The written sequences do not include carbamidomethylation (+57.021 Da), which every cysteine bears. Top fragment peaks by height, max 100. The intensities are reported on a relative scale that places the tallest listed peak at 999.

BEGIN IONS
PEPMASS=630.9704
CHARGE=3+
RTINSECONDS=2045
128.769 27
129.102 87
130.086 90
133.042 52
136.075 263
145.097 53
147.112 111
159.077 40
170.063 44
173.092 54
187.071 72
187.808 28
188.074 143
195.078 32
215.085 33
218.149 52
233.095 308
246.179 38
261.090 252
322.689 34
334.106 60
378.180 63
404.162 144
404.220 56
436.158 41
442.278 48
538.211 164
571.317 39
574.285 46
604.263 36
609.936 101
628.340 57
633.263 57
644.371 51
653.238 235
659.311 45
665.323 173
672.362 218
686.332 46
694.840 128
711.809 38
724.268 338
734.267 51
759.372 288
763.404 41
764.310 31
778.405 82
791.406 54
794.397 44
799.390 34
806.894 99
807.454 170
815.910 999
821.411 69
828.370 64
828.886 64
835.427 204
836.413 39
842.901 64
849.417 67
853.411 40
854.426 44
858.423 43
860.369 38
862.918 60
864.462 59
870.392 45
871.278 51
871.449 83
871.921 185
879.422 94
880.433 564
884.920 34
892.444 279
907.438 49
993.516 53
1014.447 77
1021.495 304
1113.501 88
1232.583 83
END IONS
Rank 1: MELERPGGNEITRGGSTS
Posterior probability: 99%
Not ruled out: -
Species: Homo sapiens
Specificity: one end was not made by the enzyme
Fragment annotation: 233.095 a2, 261.090 b2, 659.311 b5, 665.323 y7, 686.332 y14-NH3^2+, 694.840 y14^2+, 759.372 y15^2+, 778.405 y8, 799.390 b15^2+, 806.894 y16-H2O^2+, 815.910 y16^2+, 842.901 b16^2+, 871.921 y17-NH3^2+, 880.433 y17^2+, 884.920 b17-NH3^2+, 907.438 y9, 1021.495 y10, 1113.501 b10, 1232.583 y13

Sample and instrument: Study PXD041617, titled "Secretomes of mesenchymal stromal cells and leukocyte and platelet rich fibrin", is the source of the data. The sample was obtained from Homo sapiens. Recorded for this sample: material: L-PRF conditioned medium; extract: conditioned medium, 3 kDa ultrafiltration. The proteins underwent trypsin digestion. MS2 spectra: HCD, acquired on LTQ Orbitrap Elite.